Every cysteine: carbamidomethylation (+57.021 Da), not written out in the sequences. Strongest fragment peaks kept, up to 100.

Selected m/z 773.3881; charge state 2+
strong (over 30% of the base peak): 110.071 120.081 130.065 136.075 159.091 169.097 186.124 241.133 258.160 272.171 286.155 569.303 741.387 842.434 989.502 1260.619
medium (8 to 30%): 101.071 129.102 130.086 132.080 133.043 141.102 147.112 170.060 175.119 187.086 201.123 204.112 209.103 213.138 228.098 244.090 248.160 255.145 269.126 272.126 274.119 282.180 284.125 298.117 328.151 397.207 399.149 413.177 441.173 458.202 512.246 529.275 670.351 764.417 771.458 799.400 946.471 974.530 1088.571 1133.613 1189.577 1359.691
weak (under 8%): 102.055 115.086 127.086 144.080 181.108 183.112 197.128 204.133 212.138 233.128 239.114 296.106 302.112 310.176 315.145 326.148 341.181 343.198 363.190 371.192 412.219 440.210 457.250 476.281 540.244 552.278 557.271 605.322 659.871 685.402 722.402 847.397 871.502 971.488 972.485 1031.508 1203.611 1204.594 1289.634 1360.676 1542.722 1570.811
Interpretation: WVGDVFTATPAEPR
Confidence: 99%
Formula: C71H104N18O21 | Calculated monoisotopic mass: 1544.7623 Da | Error: -0.4 ppm | Share of listed intensity explained: 49% | From protein: Protein PRRC2A (PRRC2A, P48634) | Protein positions: 791-804 | Stretches of unproven order: G3-D4, P10-E12
Annotated peaks: a2 at 258.160; immonium W at 159.091; y9 at 989.502; y12 at 1260.619; y2 at 272.171; y8 at 842.434; internal-PA at 169.097; y5 at 569.303; b2 at 286.155; immonium F at 120.081; y7 at 741.387; y1 at 175.119; y10 at 1088.571; y6 at 670.351; b4 at 458.202; internal-PA-CO at 141.102; internal-VGD at 272.126; y2-NH3 at 255.145; y13 at 1359.691; a5 at 529.275; immonium E at 102.055; y9-NH3 at 972.485; b5 at 557.271; internal-VGDV at 371.192; y9-H2O at 971.488; internal-ATPA at 341.181; y5-NH3 at 552.278

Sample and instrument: Organism of origin: Homo sapiens. Recorded for this sample: run type: fraction series; strain: MHCC97H; material: cells; health: hepatocellular carcinoma; method: Q Exactive, data-dependent LC-MS/MS. Ions fragmented via HCD.